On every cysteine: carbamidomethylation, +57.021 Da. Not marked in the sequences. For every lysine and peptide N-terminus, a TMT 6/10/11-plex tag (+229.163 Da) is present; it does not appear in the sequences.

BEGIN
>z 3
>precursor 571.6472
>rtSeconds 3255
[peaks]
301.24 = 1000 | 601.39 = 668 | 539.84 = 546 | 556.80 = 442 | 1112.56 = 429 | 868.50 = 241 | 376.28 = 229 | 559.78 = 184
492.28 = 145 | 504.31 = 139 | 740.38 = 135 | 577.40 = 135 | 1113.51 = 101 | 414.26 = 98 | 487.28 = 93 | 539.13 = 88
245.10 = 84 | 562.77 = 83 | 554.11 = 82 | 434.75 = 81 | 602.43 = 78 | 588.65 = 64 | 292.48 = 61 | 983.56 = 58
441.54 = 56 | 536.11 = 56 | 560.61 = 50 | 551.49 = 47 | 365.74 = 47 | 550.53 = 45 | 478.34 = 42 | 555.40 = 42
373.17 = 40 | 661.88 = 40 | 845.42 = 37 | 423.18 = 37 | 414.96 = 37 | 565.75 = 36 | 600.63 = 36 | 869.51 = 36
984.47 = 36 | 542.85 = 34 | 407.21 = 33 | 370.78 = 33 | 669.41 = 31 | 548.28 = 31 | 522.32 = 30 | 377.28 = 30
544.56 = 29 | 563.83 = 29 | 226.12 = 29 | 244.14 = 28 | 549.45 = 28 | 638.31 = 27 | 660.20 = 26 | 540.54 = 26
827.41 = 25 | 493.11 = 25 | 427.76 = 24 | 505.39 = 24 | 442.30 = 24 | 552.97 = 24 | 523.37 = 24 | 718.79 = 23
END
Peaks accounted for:
y1 +K	376.28
y2 +Q	504.31
y3 +P	601.39
y4++ +E	365.74
y5 +D	845.42
y5++	423.18
b1 +A	301.24
b2 +L	414.26
b3 +Y	577.40
b4 +Y	740.38
b5 +Q	868.50
b5++	434.75
b6 +D	983.56
b6++	492.28
b7 +E	1112.56
b7++	556.80
b9++ +PQ	669.41
y5-H2O	827.41
y7-H2O++	559.78
y6++ or y2-NH3	487.28
y1 13C	377.28
y2 13C	505.39
y3 13C	602.43
b5 13C	869.51
b6 13C	984.47
b7 13C	1113.51
Suggested sequence: ALYYQDEPQK
Confidence: 99%
Modifications: only the fixed ones
Theoretical neutral mass: 1711.9187 Da
Precursor error: +0.6 ppm
Explained intensity: 69%
Backbone bonds with an ion: 9 of 9
Protein match: RNA-binding protein 41 (RBM41, Q96IZ5)
Residues: 170-179

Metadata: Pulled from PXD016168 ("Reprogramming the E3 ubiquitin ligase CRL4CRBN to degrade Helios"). The material is from Homo sapiens. Experimental condition: run type: fraction series; strain: Jurkat; material: cells; health: T-cell acute lymphoblastic leukemia cell line; time: 4 hours; tmt channels: vehicle (DMSO) x3, ALV1 1 µM, ALV2 1 µM; fraction: 4. Cleavage enzyme: trypsin. Peptides were fragmented with CID and the spectra were recorded on Orbitrap Fusion Lumos. Fragments were measured at unit resolution, so match them within 0.5 m/z.